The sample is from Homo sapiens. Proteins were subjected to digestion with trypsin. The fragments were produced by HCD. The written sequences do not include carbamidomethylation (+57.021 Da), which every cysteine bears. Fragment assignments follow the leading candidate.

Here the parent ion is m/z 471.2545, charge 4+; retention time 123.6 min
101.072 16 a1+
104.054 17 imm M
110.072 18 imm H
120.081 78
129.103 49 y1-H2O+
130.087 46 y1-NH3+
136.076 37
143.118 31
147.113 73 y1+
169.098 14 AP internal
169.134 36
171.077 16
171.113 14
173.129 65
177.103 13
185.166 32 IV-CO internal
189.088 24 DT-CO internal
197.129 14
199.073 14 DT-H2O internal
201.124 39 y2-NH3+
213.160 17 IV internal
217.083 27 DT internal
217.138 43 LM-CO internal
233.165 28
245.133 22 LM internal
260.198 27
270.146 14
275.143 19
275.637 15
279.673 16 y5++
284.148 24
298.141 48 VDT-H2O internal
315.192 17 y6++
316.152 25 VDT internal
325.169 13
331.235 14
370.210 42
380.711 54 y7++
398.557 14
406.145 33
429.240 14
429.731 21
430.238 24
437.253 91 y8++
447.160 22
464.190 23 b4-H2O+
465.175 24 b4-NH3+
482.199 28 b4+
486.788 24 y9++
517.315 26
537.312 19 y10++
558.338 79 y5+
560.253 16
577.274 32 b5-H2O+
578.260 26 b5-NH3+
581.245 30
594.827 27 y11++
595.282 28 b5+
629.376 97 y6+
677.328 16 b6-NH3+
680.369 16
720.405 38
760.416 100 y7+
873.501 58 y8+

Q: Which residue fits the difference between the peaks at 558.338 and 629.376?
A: Observed 71.038, residue mass 71.037, matched to alanine (A).

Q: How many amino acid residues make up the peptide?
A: 17 amino acid residues.

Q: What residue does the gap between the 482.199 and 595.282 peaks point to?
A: Subtraction gives 113.083, which matches the residue mass of leucine or isoleucine (L/I) (113.084).

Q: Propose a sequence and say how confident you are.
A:
* QDHTIVDTVLMAPRSAK (99%)

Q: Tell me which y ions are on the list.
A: y1, y5, y6, y7, y8, y9, y10 and y11.